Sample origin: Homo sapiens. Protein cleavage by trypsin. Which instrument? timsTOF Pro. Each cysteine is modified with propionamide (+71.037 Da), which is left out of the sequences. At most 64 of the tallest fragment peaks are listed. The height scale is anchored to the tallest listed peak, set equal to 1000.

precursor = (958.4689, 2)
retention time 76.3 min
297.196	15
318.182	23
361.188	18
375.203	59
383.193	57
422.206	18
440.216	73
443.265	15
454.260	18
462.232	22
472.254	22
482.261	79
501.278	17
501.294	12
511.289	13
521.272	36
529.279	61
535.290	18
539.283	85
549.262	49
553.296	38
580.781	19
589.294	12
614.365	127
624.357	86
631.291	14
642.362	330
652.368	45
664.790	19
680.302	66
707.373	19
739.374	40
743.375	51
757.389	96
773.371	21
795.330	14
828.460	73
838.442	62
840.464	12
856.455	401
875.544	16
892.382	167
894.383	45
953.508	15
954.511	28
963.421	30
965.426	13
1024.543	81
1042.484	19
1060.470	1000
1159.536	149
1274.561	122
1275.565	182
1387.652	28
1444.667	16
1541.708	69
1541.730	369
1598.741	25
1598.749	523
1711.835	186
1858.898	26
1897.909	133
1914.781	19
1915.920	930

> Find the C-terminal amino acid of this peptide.
Arginine, i.e. R.

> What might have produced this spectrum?
  GFIGPGIDVPAPDMSTGER 99%

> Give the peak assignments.
mz,ion
1060.47,y10
1915.92,p
1598.75,y16
856.46,b9
1541.73,y15
642.36,b7
1711.84,y17
1275.57,y12 isotope
892.38,y8
1159.54,y11
614.37,a7
1274.56,y12
757.39,b8
624.36,b7-H2O
1024.54,b11
482.26,int. PGIDV
828.46,a9
680.30,y6
838.44,b9-H2O
529.28,b6
375.20,b4
383.19,int. PGID
549.26,y5
739.37,b8-H2O
963.42,y9
1387.65,y13
1858.90,y18
318.18,b3
472.25,b5
462.23,y4
361.19,y3
501.28,a6
1444.67,y14
953.51,b10
795.33,y7

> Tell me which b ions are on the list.
b3, b4, b5, b6, b7, b8, b9, b10 and b11.